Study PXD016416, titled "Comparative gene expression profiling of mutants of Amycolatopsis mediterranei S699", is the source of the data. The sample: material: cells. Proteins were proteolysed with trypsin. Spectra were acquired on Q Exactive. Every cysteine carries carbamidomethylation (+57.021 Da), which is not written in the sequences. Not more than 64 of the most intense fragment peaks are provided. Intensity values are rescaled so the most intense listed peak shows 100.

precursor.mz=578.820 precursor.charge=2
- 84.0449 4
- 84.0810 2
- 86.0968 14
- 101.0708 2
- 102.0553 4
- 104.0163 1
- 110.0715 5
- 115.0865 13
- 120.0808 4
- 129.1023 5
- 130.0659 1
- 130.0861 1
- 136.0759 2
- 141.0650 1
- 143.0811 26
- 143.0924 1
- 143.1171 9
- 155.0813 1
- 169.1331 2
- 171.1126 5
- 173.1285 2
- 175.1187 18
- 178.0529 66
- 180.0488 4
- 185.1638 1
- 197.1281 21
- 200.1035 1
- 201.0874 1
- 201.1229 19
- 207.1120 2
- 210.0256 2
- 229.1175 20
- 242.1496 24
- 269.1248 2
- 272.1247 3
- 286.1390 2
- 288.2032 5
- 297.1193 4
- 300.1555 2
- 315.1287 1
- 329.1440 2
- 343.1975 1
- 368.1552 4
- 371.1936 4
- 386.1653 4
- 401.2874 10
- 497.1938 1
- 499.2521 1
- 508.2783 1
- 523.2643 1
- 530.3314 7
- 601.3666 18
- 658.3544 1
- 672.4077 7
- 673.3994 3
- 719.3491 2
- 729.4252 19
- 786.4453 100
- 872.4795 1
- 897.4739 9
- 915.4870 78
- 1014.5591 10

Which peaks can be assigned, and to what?
786.4453 y_8 | 915.4870 y_9 | 143.0811 b_2 | 242.1496 b_3 | 229.1175 int(VE) | 729.4252 y_7 | 201.1229 int(VE-CO) | 175.1187 y_1 | 601.3666 y_5 | 86.0968 immonium L/I | 115.0865 a_2 | 401.2874 y_3 | 1014.5591 y_10 | 897.4739 y_9-H2O | 143.1171 int(AV-CO) | 530.3314 y_4 | 672.4077 y_6 | 288.2032 y_2 | 171.1126 int(AV) | 371.1936 b_4 | 84.0449 immonium E-H2O | 102.0553 immonium E | 272.1247 int(AAE) | 286.1390 int(VEG) | 300.1555 int(AVE) | 329.1440 int(GAAE) | 315.1287 int(EGGA) | 343.1975 a_4 | 200.1035 int(GAA) | 201.0874 int(AE)

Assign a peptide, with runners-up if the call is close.
1. AAVEGGAAELLR | high, 99%